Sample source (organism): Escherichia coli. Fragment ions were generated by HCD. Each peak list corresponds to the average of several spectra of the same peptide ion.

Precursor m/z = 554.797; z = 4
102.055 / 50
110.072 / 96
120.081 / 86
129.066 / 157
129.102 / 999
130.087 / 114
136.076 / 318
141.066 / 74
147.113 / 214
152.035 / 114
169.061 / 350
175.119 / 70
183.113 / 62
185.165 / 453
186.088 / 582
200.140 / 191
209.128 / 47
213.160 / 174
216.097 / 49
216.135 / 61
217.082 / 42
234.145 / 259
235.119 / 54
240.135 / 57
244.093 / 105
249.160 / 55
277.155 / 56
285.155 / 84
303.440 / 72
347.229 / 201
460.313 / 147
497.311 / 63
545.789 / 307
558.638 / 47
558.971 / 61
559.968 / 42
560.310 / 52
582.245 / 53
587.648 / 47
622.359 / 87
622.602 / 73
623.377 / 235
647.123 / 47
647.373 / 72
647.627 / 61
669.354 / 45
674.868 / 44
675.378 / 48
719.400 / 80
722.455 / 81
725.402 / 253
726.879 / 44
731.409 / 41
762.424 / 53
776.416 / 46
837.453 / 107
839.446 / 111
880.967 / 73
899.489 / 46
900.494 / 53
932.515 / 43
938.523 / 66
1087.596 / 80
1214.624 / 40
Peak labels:
y1: 147.113
y12++: 674.868
y13++: 731.409
y15++: 837.453
y15+++: 558.638
y16++: 880.967
y16+++: 587.648
b2: 213.160
y1-H2O: 129.102
y1-NH3: 130.087
a2: 185.165
immonium E: 102.055
immonium H: 110.072
y15+++ isotope: 558.971
y12++ isotope: 675.378
Peptide call: LVNESPDIVKDISHANSIHK
How sure: fairly high
Elemental formula: C96H158N28O32
Stretches of unproven order: L1-V2, N3-E4, P6-D7, V9-H19